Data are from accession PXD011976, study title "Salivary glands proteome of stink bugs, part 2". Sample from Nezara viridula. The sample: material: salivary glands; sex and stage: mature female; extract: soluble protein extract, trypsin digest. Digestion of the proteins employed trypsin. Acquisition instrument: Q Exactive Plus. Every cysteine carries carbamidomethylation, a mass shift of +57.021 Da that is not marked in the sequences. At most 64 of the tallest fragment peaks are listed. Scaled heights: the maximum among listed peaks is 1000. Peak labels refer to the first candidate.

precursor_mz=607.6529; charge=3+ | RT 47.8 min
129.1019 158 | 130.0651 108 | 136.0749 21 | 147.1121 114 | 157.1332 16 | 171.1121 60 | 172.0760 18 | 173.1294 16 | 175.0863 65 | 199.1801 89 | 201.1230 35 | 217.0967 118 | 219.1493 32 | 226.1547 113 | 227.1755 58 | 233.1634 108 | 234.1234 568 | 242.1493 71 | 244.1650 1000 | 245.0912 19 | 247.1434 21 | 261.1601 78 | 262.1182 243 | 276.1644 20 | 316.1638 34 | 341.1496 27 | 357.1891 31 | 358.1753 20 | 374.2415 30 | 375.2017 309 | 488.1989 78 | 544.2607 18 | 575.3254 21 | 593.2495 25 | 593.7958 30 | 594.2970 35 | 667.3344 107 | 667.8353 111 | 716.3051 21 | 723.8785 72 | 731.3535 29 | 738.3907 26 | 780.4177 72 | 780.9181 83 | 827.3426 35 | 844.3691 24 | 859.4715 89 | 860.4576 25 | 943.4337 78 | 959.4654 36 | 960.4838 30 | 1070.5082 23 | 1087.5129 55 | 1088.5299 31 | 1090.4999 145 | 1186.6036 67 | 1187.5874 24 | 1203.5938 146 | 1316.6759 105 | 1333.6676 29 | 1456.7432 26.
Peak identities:
m/z 147.1121: y1
m/z 244.1650: y2
m/z 731.3535: y6
m/z 959.4654: y8
m/z 1087.5129: y9
m/z 544.2607: y9++
m/z 1186.6036: y10
m/z 593.7958: y10++
m/z 1333.6676: y11
m/z 667.3344: y11++
m/z 723.8785: y12++
m/z 780.4177: y13++
m/z 262.1182: b2
m/z 375.2017: b3
m/z 129.1019: y1-H2O
m/z 226.1547: y2-H2O
m/z 1070.5082: y9-NH3
m/z 245.0912: b2-NH3
m/z 357.1891: b3-H2O
m/z 358.1753: b3-NH3
m/z 960.4838: b8-NH3
m/z 234.1234: a2
m/z 199.1801: int(LI-CO)
m/z 219.1493: int(FV-CO)
m/z 227.1755: int(LI)
m/z 233.1634: int(FL-CO)
m/z 247.1434: int(FV)
m/z 261.1601: int(FL)
m/z 374.2415: int(FLI)
m/z 488.1989: int(KEDD)
m/z 594.2970: y10++ isotope
m/z 667.8353: y11++ isotope
m/z 780.9181: y13++ isotope
Likeliest peptide: NFLIFVQDIKEDDPK (confidence 0.99)
PTMs: none
Calculated mass: 1819.9356 Da
Precursor mass error: +0.7 ppm
Backbone bonds with an ion: 9 of 14
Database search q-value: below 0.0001
Taxon: Nezara viridula
Observed mass: 1819.937 Da
Residues whose order the peaks leave open: N1-F2, D8-I9, K10-D13